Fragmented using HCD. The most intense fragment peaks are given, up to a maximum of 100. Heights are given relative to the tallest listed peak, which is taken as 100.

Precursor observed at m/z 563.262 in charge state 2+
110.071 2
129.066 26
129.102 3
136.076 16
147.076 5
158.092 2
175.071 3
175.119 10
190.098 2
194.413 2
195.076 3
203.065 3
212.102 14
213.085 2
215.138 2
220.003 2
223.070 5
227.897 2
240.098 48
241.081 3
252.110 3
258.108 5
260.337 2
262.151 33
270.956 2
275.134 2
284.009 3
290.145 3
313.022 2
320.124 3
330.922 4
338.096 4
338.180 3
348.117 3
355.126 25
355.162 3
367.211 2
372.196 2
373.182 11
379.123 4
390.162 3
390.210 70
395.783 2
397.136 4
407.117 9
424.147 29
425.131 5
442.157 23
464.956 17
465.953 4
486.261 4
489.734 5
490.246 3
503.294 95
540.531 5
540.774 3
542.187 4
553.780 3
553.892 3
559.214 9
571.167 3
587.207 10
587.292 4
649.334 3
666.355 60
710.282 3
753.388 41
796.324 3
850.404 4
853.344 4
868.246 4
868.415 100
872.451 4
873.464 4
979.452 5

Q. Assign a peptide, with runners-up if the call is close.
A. EQDSYIQSR
Assignment confidence: 99%
Close rivals: none close

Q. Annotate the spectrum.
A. imm. Y (136.076); y1-17 (158.092); int. DS-28 (175.071); y1 (175.119); int. DS (203.065); b2-18 (240.098); b2-17 (241.081); b2 (258.108); y2 (262.151); b3-18 (355.126); y3-18 (372.196); y3-17 (373.182); y3 (390.210); b4-18 (442.157); y8-18^2+ (489.734); y4 (503.294); y5-17 (649.334); y5 (666.355); y6 (753.388); y7-18 (850.404); y7 (868.415); y8-17 (979.452)

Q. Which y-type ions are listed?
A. y1, y2, y3, y4, y5, y6 and y7.